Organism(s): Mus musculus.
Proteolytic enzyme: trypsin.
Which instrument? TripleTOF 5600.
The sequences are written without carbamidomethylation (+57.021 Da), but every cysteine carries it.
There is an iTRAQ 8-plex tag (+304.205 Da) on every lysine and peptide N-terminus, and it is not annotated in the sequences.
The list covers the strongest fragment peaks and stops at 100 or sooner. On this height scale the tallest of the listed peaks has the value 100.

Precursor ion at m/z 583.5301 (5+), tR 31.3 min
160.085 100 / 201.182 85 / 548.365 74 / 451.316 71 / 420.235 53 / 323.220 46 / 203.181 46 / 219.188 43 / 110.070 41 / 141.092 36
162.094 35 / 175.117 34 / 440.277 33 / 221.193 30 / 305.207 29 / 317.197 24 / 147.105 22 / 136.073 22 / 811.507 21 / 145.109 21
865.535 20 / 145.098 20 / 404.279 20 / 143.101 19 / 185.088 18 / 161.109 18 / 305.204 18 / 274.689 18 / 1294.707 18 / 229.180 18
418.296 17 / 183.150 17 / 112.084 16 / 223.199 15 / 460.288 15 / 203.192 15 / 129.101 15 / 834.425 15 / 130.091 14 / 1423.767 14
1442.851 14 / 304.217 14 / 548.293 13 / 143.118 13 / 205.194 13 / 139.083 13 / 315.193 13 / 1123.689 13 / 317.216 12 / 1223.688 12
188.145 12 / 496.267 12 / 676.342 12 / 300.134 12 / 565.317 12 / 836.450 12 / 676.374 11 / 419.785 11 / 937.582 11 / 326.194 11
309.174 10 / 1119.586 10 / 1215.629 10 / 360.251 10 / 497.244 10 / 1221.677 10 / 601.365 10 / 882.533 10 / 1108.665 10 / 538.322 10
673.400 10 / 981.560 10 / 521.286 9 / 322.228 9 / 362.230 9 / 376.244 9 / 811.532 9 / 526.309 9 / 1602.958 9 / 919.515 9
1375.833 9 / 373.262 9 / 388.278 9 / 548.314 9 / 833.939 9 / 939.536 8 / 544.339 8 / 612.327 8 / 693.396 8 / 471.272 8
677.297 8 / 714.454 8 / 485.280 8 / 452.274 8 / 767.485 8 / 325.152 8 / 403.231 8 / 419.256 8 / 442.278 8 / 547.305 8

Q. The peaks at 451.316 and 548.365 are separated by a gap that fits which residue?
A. Here the gap is 97.049, a match for proline (P) with its residue mass of 97.053.

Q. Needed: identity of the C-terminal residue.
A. K, lysine.

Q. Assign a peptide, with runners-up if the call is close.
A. DQQKDAEGEGLSATTLLPK (confidence 99%)

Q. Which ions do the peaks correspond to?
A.
m/z 274.689: y2 2+
m/z 420.235: b1
m/z 451.316: y1
m/z 548.293: b2
m/z 548.365: y2
m/z 833.939: b10 2+
m/z 1108.665: b4
m/z 1223.688: b5
m/z 1294.707: b6
m/z 1423.767: b7

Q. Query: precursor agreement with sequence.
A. Taking 583.5317 as the calculated m/z, the error equals -2.8 ppm.